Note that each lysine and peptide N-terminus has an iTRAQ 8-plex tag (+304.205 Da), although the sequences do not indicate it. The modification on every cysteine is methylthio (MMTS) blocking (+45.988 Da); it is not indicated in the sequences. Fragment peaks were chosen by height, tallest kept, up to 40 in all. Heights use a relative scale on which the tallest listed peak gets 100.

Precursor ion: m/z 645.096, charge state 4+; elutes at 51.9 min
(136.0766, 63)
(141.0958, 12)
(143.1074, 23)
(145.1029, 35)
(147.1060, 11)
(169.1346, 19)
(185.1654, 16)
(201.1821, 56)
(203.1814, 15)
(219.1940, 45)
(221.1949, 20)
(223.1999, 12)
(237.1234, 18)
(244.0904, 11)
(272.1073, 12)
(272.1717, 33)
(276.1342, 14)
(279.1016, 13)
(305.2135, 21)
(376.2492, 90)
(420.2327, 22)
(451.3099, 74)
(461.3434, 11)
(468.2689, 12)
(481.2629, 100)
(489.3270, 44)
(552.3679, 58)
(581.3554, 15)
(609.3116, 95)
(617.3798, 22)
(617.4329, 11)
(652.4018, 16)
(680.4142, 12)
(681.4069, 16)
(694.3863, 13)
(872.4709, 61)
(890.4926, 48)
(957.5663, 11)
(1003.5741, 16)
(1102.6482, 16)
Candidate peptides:
1) AIQDGTIVLMGTYDDGATK: 90%
Modified residues: only the fixed ones | Matched intensity: 43% | Backbone bonds with an ion: 8 of 18 | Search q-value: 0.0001 | Source protein: Protein FAM3C (FAM3C, Q92520) | Residues: 138-156 | Protein's organism: Homo sapiens | Residues the ladder does not order: Q3-T6, L9-D15, G16-A17
Interpreted peaks: 376.2492 [b1], 451.3099 [y1], 136.0766 [imm Y], 872.4709 [b6-H2O], 552.3679 [y2], 890.4926 [b6], 489.3270 [b2], 305.2135 [whole tag], 1102.6482 [b8], 1003.5741 [b7], 680.4142 [y4], 244.0904 [int. QD], 461.3434 [a2]

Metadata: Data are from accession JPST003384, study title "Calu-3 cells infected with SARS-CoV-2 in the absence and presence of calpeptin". This one is from Homo sapiens. Recorded for this sample: strain: Calu-3; material: cells. Peptides were generated by digestion with trypsin. Instrument for these spectra: TripleTOF 5600.